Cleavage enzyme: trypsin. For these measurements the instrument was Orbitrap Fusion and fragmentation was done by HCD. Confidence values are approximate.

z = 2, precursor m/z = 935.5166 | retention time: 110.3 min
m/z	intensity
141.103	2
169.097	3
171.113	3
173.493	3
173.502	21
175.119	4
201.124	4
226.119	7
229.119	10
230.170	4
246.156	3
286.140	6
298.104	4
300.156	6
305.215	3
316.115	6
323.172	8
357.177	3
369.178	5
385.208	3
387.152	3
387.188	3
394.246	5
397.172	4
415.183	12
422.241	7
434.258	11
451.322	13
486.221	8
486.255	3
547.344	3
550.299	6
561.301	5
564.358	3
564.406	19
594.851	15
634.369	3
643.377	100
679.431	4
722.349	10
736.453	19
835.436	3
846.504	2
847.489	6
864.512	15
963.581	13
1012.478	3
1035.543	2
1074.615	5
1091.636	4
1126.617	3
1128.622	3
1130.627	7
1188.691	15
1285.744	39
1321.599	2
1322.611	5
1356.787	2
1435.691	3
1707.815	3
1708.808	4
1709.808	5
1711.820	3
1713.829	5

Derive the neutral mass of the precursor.
1869.019 Da. Working: subtract the proton mass 1.00728 from the m/z, then multiply by 2.

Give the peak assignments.
y9^2 = 643.377, y9 = 1285.744, y2 = 564.406, y4 = 736.453, y8^2 = 594.851, y5 = 864.512, y8 = 1188.691, y1 = 451.322, y6 = 963.581, b4 = 415.183, b2 = 229.119, int. PPQ = 323.172, int. PPQV = 422.241, int. PQ = 226.119, int. PPQVQ = 550.299, b3 = 300.156, int. EAD = 316.115, int. ADV = 286.140, y5-NH3 = 847.489, y7-NH3 = 1074.615, y7 = 1091.636, int. EAD-H2O = 298.104, a2 = 201.124, b4-H2O = 397.172, y3 = 679.431, tag ion = 305.215, int. ADVA = 357.177, int. VA = 171.113, int. AP = 169.097, y9-H2O^2 = 634.369, a4 = 387.188, y5-H2O = 846.504, y10 = 1356.787, int. AP-CO = 141.103

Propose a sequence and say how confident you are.
VEADVAPPQVQGDLK(tmtpro) (0.99)

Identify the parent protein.
AHNAK nucleoprotein 2 (Ahnak2, A0A7N9VR94), residues 525 to 539.

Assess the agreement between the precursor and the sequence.
The calculated m/z is 935.5157, so the error is +1.0 ppm.